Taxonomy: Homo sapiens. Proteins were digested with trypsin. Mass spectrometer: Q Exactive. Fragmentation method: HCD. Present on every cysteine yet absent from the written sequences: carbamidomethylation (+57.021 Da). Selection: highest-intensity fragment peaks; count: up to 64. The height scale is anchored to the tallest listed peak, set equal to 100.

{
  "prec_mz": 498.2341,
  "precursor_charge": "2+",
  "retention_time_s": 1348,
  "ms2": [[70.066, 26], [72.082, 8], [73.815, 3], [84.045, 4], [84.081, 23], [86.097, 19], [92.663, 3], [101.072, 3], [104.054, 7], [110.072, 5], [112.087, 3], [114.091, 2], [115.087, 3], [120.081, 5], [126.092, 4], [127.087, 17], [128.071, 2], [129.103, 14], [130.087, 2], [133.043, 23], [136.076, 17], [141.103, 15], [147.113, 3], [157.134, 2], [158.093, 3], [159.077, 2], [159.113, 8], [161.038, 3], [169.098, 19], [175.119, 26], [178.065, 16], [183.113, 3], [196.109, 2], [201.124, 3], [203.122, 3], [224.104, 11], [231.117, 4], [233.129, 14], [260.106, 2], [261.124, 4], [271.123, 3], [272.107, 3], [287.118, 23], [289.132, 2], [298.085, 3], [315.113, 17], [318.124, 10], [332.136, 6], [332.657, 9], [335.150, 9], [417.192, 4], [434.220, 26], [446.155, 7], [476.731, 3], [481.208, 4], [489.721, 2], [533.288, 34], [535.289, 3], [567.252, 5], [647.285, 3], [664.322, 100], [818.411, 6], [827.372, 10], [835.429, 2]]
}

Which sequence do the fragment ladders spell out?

The precursor is at m/z 498.2341, its charge is 2+, and its neutral mass is 994.454 Da.

The y-ion series, read from the C-terminus, with a start of 19.018 (water plus a proton):
y1 175.119: +156.101 = R
y2 335.150: +160.031 = C(+57.02)
y3 434.220: +99.070 = V
y4 533.288: +99.068 = V
y5 664.322: +131.034 = M
y6 835.429: +171.107 = K(+43.01)
Subtract the last y ion from the whole peptide (MH+): 160.03 = C(+57.02)

The matched sequence, CK[+43.0058]MVVCR, has a theoretical mass of 994.451 Da.

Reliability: 90%
Interpreted peaks:
- y1, 175.12
- y2, 335.15
- y3, 434.22
- y4, 533.29
- y5, 664.32
- y6, 835.43
- b2, 332.14
- y1-NH3, 158.09
- y2-NH3, 318.12
- y3-NH3, 417.19
- y6-NH3, 818.41
- b2-NH3, 315.11
- b3-NH3, 446.16
- a1, 133.04
- p-NH3²⁺, 489.72
- int(MV-CO), 203.12
- int(MV), 231.12
- int(VC), 260.11
- Imm-V, 72.08
- Imm-M, 104.05
- Imm-R-NH3, 112.09